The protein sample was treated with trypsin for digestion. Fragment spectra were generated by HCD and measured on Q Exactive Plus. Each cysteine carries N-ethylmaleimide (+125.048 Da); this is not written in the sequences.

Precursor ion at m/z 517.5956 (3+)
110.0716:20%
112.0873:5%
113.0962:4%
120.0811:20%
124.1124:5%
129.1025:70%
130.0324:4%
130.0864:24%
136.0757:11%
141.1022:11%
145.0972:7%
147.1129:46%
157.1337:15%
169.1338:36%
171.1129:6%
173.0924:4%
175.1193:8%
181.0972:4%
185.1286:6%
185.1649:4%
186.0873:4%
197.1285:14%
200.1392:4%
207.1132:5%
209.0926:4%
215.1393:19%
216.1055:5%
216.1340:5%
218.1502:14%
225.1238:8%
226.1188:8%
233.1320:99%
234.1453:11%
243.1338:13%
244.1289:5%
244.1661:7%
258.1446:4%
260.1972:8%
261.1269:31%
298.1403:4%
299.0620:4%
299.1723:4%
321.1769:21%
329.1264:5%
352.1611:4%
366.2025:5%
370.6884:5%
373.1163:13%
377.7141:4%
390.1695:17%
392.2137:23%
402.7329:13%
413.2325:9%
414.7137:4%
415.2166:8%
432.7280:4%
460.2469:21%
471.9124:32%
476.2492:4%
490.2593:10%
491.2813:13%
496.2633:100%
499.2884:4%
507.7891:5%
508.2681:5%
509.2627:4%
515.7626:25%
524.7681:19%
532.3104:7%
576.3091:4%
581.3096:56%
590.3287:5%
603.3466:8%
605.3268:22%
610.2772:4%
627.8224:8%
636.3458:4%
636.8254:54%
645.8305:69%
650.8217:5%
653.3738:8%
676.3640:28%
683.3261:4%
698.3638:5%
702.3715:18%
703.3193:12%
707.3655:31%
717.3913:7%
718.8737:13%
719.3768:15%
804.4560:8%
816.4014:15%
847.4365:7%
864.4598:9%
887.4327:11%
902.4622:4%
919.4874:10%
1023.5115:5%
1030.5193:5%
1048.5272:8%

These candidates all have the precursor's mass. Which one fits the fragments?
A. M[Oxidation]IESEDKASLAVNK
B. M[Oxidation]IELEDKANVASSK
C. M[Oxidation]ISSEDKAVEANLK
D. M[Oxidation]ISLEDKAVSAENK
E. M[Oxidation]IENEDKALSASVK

M[Oxidation]IELEDKANVASSK, labeled B.

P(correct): 99%
Marked peaks: 147.1129 y1; 234.1453 y2; 321.1769 y3; 392.2137 y4; 491.2813 y5; 605.3268 y6; 676.3640 y7; 804.4560 y8; 402.7329 y8^2; 919.4874 y9; 460.2469 y9^2; 1048.5272 y10; 524.7681 y10^2; 581.3096 y11^2; 645.8305 y12^2; 702.3715 y13^2; 261.1269 b2; 390.1695 b3; 129.1025 y1-18; 130.0864 y1-17; 216.1340 y2-18; 902.4622 y9-17; 1030.5193 y10-18; 515.7626 y10-18^2; 636.8254 y12-18^2; 197.1285 b2-64; 683.3261 b6-64; 233.1320 a2; 496.2633 parent-64^3; 171.1129 int. VA; 186.0873 int. AN; 200.1392 int. KA; 215.1393 int. IE-28; 225.1238 int. IE-18; 243.1338 int. IE; 244.1289 int. DK; 258.1446 int. VAS